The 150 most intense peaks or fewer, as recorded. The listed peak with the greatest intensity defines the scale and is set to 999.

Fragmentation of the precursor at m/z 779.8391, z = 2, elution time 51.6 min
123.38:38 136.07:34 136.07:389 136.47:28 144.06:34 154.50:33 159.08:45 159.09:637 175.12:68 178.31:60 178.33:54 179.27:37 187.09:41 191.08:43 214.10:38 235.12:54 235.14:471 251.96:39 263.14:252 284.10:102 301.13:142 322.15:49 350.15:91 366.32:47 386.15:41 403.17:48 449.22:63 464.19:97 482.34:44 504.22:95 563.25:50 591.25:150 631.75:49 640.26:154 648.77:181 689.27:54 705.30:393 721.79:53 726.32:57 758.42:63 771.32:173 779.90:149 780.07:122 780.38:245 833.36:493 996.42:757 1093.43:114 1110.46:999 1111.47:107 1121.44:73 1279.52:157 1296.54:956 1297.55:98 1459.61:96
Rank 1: VYWNYQNSTC[Nethylmaleimide]R
Confidence: 99%
Next best: none
Elemental formula: C69H95N19O21S | Calculated mass: 1557.6671 Da | Mass error: -2.2 ppm | Bonds covered: 10 of 10 | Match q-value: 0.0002 | Measured neutral mass: 1557.664 Da
Fragment annotation: y1 +R (175.12) | y2 +C[Nethylmaleimide] (403.17) | y3 +T (504.22) | y4 +S (591.25) | y5 +N (705.30) | y6 +Q (833.36) | y7 +Y (996.42) | y8 +N (1110.46) | y9 +W (1296.54) | y9^2 (648.77) | y10 +Y (1459.61) | b2 +VY (263.14) | b3 +W (449.22) | b4 +N (563.25) | b5 +Y (726.32) | y2-17 (386.15) | y8-17 (1093.43) | y9-17 (1279.52) | y9-17^2 (640.26) | y10-17^2 (721.79) | a2 (235.14) | prec-17^2 (771.32) | internal-WN (301.13) | internal-YW-28 (322.15) | internal-YW (350.15) | internal-YWN (464.19) | immonium Y (136.07) | immonium W (159.09) | y9 isotope (1297.55)

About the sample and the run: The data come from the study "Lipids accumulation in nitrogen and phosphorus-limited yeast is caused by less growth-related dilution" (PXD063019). The study's record names Yarrowia lipolytica and Rhodotorula toruloides. Experimental condition: strain: IFO0880; material: cells; method: label-free data-dependent acquisition, Orbitrap Fusion Lumos. The digest was prepared with trypsin. Fragmentation was done with HCD.